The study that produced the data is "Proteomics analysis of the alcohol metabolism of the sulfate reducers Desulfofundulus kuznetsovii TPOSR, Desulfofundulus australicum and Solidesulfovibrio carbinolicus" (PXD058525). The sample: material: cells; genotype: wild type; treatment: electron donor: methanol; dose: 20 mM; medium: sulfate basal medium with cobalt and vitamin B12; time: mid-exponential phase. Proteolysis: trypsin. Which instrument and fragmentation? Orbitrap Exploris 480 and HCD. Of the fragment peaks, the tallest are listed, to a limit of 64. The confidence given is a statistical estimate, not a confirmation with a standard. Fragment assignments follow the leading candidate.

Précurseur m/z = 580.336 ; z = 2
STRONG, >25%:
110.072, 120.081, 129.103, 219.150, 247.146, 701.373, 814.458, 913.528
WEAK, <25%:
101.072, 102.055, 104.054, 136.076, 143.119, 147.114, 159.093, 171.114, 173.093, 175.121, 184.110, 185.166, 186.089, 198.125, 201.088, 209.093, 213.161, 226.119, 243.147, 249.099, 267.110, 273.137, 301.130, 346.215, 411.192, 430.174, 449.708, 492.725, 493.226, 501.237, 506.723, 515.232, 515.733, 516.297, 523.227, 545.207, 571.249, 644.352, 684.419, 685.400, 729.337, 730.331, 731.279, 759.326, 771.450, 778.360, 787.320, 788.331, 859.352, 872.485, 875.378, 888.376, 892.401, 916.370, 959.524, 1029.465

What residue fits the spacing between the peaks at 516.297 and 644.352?
The gap is 128.055, which matches glutamine (Q), residue mass 128.059.

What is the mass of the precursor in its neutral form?
Multiplying (m/z − 1.00728) by 2 gives a neutral mass of 1158.657 Da.

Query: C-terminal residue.
Glycine [G].

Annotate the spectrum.
* 516.297 = y5+
* 644.352 = y6+ +Q
* 701.373 = y7+ +G
* 814.458 = y8+ +L
* 913.528 = y9+ +V
* 247.146 = b2+ +FV
* 346.215 = b3+ +V
* 219.150 = a2+
* 143.119 = internal LG-CO
* 171.114 = internal LG
* 185.166 = internal VL-CO
* 186.089 = internal GQ
* 213.161 = internal VL
* 101.072 = immonium Q
* 120.081 = immonium F

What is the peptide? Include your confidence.
- FVVLGQGQVRG	0.99

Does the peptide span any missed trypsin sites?
It contains 1, located after R10.

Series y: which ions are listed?
y5, y6, y7, y8 and y9.

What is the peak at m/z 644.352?
The identity of the m/z 644.352 peak is y6+: the last 6 residues (QGQVRG), charge 1+.

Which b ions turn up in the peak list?
b2 and b3.